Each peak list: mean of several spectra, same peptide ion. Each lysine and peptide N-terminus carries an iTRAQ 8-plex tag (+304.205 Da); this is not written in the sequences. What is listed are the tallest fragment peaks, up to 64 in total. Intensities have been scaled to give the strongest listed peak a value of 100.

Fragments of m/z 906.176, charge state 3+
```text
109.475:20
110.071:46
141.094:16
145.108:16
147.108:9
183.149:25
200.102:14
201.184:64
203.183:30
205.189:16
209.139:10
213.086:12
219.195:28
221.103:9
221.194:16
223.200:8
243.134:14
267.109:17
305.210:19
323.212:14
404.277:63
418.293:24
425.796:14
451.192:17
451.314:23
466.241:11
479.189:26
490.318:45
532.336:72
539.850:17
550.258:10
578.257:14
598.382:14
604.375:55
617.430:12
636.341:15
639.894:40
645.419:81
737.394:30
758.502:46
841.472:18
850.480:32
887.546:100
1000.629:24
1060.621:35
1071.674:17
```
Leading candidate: VQLLEIAQVPDEHVNEFK - 99%
Mods: only the fixed ones | Monoisotopic mass: 2715.5057 Da | Intensity explained: 50% | Backbone bonds with an ion: 10 of 17 | Order taken from the database: Q8-V14, N15-E16
Assignments:
H immonium: 110.071
int(AQ): 200.102
int(PD): 213.086
int(LE): 243.134
int(EH): 267.109
cleaved tag: 305.210
b1: 404.277
y1: 451.314
int(PDEH): 479.189
b2: 532.336
int(PDEHV): 578.257
y2: 598.382
a3: 617.430
b3: 645.419
b4: 758.502
y4: 841.472
b5: 887.546
b6: 1000.629
b7: 1071.674

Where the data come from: Species of origin: Arabidopsis thaliana. MS2 fragmentation method: HCD.